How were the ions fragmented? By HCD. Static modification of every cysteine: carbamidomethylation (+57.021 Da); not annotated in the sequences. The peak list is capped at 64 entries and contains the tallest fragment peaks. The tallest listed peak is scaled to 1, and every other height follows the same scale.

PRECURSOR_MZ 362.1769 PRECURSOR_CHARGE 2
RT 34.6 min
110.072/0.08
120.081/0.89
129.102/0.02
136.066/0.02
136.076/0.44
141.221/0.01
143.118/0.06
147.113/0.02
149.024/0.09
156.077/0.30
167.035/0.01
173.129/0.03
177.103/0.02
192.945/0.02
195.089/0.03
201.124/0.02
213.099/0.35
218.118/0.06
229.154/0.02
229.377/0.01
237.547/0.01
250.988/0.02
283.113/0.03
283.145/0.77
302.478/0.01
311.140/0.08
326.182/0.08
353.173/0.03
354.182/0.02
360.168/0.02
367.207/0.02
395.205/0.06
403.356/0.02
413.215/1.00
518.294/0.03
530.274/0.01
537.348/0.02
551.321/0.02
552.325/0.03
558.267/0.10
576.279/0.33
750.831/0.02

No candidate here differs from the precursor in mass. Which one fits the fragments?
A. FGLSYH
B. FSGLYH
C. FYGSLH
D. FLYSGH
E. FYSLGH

The answer is FYSLGH, option E.

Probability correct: 0.99
Interpreted peaks: imm. H at 110.072, imm. F at 120.081, imm. Y at 136.076, y1 at 156.077, internal SL-CO at 173.129, y2-H2O at 195.089, internal SL at 201.124, y2 at 213.099, a2 at 283.145, b2 at 311.140, y3 at 326.182, precursor-H2O++ at 353.173, y4-H2O at 395.205, y4 at 413.215, y5-H2O at 558.267, y5 at 576.279